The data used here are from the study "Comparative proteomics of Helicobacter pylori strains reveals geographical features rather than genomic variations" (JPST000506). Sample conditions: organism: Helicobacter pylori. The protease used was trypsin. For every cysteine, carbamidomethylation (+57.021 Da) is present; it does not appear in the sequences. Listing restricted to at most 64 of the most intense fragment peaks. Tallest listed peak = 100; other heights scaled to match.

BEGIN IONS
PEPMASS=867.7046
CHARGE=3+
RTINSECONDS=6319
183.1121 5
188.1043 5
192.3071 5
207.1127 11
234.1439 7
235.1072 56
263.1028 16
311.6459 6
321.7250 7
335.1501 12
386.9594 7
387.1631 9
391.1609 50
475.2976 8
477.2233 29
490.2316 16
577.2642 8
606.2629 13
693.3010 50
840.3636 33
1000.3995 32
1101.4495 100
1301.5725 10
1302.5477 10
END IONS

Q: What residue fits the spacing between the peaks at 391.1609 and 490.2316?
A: The separation is 99.0707, consistent with valine (V) at residue mass 99.0684.

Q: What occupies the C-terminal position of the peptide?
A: Arginine (R).

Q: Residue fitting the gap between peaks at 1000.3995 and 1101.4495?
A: Gap of 101.0500 observed, consistent with residue mass 101.0477 for threonine (T).

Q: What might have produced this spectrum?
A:
1. DFQVSSSYNSANTVTCFSEAACR 0.99

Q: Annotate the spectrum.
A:
y(2) 335.1501
y(4) 477.2233
y(5) 606.2629
y(6) 693.3010
y(7) 840.3636
y(8) 1000.3995
y(9) 1101.4495
y(11) 1301.5725
b(2) 263.1028
b(3) 391.1609
b(4) 490.2316
b(5) 577.2642
a(2) 235.1072
int NSAN 387.1631

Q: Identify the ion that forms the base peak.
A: The signal at m/z 1101.4495 corresponds to y(9), namely the last 9 residues (TCFSEAACR), charge 1+.

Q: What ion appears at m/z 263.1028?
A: Peak at m/z 263.1028, assigned b(2): the first 2 residues (DF), charge 1+.